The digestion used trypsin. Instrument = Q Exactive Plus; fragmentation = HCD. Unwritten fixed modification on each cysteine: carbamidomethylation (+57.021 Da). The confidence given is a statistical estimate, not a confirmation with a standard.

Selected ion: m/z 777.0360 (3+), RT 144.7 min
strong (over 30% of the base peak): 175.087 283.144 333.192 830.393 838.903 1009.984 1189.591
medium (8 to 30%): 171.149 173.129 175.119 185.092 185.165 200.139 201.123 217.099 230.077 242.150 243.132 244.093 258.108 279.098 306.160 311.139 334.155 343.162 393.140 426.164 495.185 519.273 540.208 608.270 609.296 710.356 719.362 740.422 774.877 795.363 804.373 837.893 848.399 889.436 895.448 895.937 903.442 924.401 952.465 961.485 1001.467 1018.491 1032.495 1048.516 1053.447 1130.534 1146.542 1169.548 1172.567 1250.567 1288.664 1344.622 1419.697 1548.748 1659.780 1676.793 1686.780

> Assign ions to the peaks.
333.192 y2 | 519.273 y3 | 889.436 y6 | 1189.591 y9 | 1288.664 y10 | 1419.697 y11 | 710.356 y11^2+ | 1548.748 y12 | 774.877 y12^2+ | 1676.793 y13 | 838.903 y13^2+ | 895.448 y14^2+ | 952.465 y15^2+ | 1009.984 y16^2+ | 311.139 b2 | 426.164 b3 | 540.208 b4 | 1172.567 y9-NH3 | 1659.780 y13-NH3 | 830.393 y13-NH3^2+ | 1001.467 y16-NH3^2+ | 283.144 a2 | 230.077 internal DN | 242.150 internal IQ | 258.108 internal QE | 279.098 internal YD | 343.162 internal DNI | 393.140 internal YDN

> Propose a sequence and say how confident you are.
FYDNIQEMVGSRPCIWWK [99%]

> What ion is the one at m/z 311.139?
Ion b2 is the peak at m/z 311.139: the first 2 residues (FY), charge 1+.

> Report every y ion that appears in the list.
y2, y3, y6, y9, y10, y11, y12, y13, y14, y15 and y16.

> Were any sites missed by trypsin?
None were missed.